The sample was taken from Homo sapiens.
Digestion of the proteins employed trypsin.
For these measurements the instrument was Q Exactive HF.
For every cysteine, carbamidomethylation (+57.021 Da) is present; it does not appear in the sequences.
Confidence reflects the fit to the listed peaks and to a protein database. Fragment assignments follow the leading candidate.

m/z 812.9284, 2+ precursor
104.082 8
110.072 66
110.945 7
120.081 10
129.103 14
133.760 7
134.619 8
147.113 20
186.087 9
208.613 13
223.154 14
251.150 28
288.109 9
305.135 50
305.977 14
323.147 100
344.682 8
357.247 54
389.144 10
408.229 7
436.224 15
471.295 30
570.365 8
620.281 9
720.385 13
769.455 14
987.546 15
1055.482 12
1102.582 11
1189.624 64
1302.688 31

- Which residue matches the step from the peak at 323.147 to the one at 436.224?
  Gap 113.077: leucine or isoleucine (L/I), residue mass 113.084.

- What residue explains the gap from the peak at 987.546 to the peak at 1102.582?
  The spacing of 115.036 matches aspartate (D), whose residue mass is 115.027.

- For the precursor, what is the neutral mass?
  1623.842 Da, which is the difference m/z − 1.00728 multiplied by 2.

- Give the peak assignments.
  147.113 y1
357.247 y3
471.295 y4
570.365 y5
769.455 y7
987.546 y9
1102.582 y10
1189.624 y11
1302.688 y12
720.385 y13^2
186.087 b2
323.147 b3
436.224 b4
1055.482 b10
129.103 y1-H2O
305.135 b3-H2O
620.281 b6-H2O
223.154 HL-CO internal
251.150 HL internal
110.072 imm H
120.081 imm F

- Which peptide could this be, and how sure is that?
  GQHLSDAFAQVNPLK, 0.99

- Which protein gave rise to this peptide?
  Glutathione S-transferase theta-1 (GSTT1, P30711), residues 38 to 52.

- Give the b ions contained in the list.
  b2, b3, b4 and b10.

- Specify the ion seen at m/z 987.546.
  m/z 987.546 is labelled y9, which refers to the last 9 residues (AFAQVNPLK), charge 1+.